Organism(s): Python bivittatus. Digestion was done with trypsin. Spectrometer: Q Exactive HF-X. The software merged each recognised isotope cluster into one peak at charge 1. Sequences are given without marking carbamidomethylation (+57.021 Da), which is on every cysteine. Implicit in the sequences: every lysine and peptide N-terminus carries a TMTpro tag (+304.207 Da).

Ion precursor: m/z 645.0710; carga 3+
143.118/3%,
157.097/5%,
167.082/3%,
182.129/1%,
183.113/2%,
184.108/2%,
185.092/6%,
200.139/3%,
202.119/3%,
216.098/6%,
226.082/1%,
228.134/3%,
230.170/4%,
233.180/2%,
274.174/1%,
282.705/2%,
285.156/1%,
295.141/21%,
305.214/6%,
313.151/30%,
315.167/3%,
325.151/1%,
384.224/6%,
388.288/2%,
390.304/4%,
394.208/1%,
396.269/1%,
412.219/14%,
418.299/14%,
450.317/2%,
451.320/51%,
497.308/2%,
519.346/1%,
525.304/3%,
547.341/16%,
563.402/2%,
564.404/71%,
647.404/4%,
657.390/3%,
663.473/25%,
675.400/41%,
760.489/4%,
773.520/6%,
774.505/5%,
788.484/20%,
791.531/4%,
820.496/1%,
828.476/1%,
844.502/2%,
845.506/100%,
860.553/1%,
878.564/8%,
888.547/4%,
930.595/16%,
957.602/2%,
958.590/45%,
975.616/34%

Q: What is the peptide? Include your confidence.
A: LEQLGIPSQVLK
Confidence in the match: 0.99

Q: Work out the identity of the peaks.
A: int. PS-CO at 157.10 | int. PS-H2O at 167.08 | int. PS at 185.09 | int. QV-CO at 200.14 | int. SQ at 216.10 | int. QV at 228.13 | y(2)++ at 282.71 | int. PSQ-H2O at 295.14 | tag ion at 305.21 | int. PSQ at 313.15 | int. SQV at 315.17 | a(1) at 390.30 | y(4)++ at 396.27 | int. PSQV at 412.22 | b(1) at 418.30 | y(1) at 451.32 | a(2) at 519.35 | int. PSQVL at 525.30 | b(2) at 547.34 | y(2) at 564.40 | a(3) at 647.40 | b(3)-H2O at 657.39 | y(3) at 663.47 | b(3) at 675.40 | a(4) at 760.49 | y(4)-H2O at 773.52 | y(4)-NH3 at 774.51 | b(4) at 788.48 | y(4) at 791.53 | b(5)-NH3 at 828.48 | b(5) at 845.51 | y(5)-H2O at 860.55 | y(5) at 878.56 | a(6) at 930.60 | y(6)-H2O at 957.60 | b(6) at 958.59 | y(6) at 975.62

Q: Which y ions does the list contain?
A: y1, y2, y3, y4, y5 and y6.

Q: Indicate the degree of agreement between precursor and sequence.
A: Error +0.3 ppm vs. calculated m/z 645.0708.